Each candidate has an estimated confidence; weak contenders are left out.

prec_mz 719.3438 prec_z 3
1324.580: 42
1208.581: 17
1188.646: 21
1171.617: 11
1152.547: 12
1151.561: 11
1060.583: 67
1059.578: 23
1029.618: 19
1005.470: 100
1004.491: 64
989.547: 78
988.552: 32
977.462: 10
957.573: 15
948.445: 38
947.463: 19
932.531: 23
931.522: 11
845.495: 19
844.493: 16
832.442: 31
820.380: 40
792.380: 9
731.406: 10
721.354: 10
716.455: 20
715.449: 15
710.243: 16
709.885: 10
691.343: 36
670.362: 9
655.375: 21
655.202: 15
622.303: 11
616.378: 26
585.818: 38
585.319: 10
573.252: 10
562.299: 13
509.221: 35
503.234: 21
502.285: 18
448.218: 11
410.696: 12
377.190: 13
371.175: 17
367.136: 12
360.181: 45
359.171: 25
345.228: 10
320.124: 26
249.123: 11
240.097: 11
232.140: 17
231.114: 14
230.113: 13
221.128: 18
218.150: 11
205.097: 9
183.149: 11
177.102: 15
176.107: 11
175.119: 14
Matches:
#1 IREYEEQGFGDLPIC(cam)MAK (confidence 99%)
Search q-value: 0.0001 | Protein: C-1-tetrahydrofolate synthase, cytoplasmic (PSYICH_LOCUS15104, A0A9P0GLG2) | Protein positions: 879-896 | Organism: Psylliodes chrysocephalus
Assignments: 218.150 (y2), 320.124 (internal FGD), 360.181 (y6++), 371.175 (internal PIC(cam)), 410.696 (b6++), 503.234 (b8++), 509.221 (y4), 562.299 (b4), 573.252 (internal PIC(cam)MA), 622.303 (y5), 691.343 (b5), 820.380 (b6), 832.442 (y7), 947.463 (y8), 948.445 (b7), 1004.491 (y9), 1005.470 (b8), 1151.561 (y10), 1208.581 (y11), 1324.580 (b11)

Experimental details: organism=Psylliodes chrysocephalus. Sample details: material: whole body, adult females (pool of 4). The sample was digested using trypsin. The peptide ions were fragmented by HCD; the mass spectrometer was Q Exactive.